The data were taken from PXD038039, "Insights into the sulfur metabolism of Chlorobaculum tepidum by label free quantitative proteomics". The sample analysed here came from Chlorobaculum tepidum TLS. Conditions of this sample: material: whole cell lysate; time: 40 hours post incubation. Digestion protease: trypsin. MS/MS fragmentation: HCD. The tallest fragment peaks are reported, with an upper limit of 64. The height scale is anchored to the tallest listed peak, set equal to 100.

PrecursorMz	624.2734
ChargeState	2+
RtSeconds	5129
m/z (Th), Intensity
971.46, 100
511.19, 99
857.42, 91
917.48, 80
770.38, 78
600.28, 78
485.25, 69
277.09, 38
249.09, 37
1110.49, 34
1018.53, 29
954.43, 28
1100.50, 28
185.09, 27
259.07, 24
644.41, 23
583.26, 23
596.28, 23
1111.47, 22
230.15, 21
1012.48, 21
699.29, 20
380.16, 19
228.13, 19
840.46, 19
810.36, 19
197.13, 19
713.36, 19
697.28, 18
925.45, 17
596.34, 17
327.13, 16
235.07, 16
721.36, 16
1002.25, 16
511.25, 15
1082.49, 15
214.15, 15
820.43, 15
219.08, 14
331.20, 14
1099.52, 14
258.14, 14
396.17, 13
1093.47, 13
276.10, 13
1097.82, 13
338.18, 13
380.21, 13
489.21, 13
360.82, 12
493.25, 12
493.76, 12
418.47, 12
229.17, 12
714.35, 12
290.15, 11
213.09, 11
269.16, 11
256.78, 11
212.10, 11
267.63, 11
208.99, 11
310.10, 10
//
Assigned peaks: 213.09 b2-CH4SO | 249.09 a2 | 258.14 internal SGL | 259.07 b2-H2O | 277.09 b2 | 327.13 b3-CH4SO | 338.18 y2 | 485.25 y3 | 583.26 y4-NH3 | 600.28 y4 | 713.36 y5 | 770.38 y6 | 857.42 y7 | 954.43 y8-NH3 | 971.46 y8 | 1082.49 y9-H2O | 1100.50 y9
Sequence: M[Oxidation]ENSGLDFYR
Match probability: 99%
Close rivals: -
Modified residues: oxidation on M1; Intensity explained: 43%; Cleavages seen: 8 of 9; From protein: Thymidylate kinase (tmk, Q8KCU7); Position in protein: 160-169; Taxon: Chlorobaculum tepidum; Observed mass: 1246.532 Da; Order taken from the database: Y9-R10